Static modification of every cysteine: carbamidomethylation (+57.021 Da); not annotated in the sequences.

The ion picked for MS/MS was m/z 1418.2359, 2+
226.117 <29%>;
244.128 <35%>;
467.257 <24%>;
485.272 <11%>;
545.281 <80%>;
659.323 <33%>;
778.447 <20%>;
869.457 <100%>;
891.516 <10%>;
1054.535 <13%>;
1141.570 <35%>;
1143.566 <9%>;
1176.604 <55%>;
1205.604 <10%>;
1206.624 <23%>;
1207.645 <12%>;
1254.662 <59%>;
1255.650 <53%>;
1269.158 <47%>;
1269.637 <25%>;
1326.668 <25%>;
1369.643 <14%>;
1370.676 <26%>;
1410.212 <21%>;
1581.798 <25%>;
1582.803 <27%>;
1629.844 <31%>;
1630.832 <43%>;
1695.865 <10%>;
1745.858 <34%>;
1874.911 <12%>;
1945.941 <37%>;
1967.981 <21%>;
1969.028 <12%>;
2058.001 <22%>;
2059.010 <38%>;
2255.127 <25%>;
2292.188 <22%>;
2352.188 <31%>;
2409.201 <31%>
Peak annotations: {"y_4": 545.281, "y_5 +N": 659.323, "y_7 +PI": 869.457, "y_9 +GQ": 1054.535, "y_10 +S": 1141.570, "y_11 +I": 1254.662, "y_14 +FLD": 1629.844, "y_18": 2058.001, "b_5": 485.272, "b_8 +PPV": 778.447, "b_9 +L": 891.516, "b_12 +AED": 1206.624, "b_15 +FLD": 1581.798, "b_5-H2O": 467.257, "internal-QP": 226.117, "internal-DK": 244.128, "b_15 isotope": 1582.803, "y_18 isotope": 2059.010}
First choice: AIDKGPPVLAEDFLDISGQPINPWSR
Estimated confidence: 90%
Mods: none
Bonds covered: 10 of 25
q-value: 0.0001
Observed mass: 2834.457 Da
Residues the ladder does not order: A1-G5, P6-V8, A10-D12, F13-D15, G18-Q19, P20-I21, P23-R26

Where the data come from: The sample originates from Trichoplax sp. H2. The sample: material: whole animals. enzyme=trypsin. Mass spectrometer Q Exactive, fragmentation HCD.